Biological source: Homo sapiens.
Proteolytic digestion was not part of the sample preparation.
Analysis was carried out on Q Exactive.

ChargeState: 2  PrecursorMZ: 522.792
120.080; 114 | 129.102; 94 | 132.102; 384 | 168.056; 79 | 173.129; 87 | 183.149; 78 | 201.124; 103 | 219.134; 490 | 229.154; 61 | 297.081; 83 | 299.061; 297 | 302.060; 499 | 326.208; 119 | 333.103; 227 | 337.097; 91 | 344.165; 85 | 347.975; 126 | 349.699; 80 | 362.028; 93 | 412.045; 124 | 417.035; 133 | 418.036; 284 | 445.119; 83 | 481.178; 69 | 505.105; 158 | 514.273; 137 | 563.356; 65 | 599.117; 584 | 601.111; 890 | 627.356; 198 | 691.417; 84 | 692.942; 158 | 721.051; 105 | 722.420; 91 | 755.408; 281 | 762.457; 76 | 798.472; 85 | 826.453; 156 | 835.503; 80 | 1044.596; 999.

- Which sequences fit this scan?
  M[Oxidation]PVGLIAGASL
How sure: 99%
Could also be: none in contention

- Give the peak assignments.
  132.102	y1
219.134	y2
344.165	b3
514.273	b5
627.356	b6
755.408	b8
826.453	b9
201.124	y2-18
563.356	b6-64
691.417	b8-64
762.457	b9-64

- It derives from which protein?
  Transmembrane protein 14B (TMEM14B, Q9NUH8), residues 89 to 99; number of other genes with the same peptide: 1.

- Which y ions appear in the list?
  y1 and y2.